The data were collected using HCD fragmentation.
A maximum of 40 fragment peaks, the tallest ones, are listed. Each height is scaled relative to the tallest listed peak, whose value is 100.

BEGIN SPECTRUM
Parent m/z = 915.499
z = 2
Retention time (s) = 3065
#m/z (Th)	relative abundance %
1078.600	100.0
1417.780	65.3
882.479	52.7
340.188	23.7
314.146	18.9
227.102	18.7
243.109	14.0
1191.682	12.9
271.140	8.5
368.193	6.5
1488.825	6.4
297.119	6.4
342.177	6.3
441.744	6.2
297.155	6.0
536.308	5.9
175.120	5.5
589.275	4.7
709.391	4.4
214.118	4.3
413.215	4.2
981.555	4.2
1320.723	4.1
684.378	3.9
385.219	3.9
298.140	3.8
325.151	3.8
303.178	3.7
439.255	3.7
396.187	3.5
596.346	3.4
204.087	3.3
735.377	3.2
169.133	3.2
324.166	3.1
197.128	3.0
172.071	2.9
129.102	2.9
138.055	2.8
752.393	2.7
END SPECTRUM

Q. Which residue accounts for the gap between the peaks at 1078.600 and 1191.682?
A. Gap: 113.082 | Match: leucine or isoleucine (L/I) | Residue mass: 113.084

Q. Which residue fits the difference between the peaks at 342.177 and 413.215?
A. A gap of 71.038 fits alanine (A), residue mass 71.037.

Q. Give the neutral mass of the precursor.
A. In daltons, 1828.983, from (m/z − 1.00728) × 2.

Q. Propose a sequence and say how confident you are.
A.
1) VNGAAPELPVPTGGPAVGAR [very high]

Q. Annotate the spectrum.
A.
  169.133 int(PV-CO)
  172.071 int(NG)
  175.120 y1
  197.128 int(PV)
  214.118 b2
  227.102 int(PE)
  243.109 int(NGA)
  271.140 b3
  297.155 int(GAAP)
  298.140 int(APE)
  303.178 y3
  314.146 int(NGAA)
  324.166 b4-H2O
  325.151 b4-NH3
  340.188 int(PEL)
  342.177 b4
  385.219 y4-NH3
  396.187 b5-NH3
  413.215 b5
  439.255 int(ELPV)
  441.744 y10²⁺
  536.308 int(PELPV)
  596.346 y13²⁺
  684.378 y8
  709.391 y15²⁺
  752.393 b8
  882.479 y10
  981.555 y11
  1078.600 y12
  1191.682 y13
  1320.723 y14
  1417.780 y15
  1488.825 y16

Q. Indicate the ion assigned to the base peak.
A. Ion y12 is the peak at m/z 1078.600: the last 12 residues (PVPTGGPAVGAR), charge 1+.

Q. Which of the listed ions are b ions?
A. b2, b3, b4, b5 and b8.

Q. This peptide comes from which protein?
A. V-type proton ATPase subunit B, brain isoform (ATP6V1B2, P21281), residues 10 to 29.

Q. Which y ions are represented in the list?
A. y1, y3, y8, y10, y11, y12, y13, y14, y15 and y16.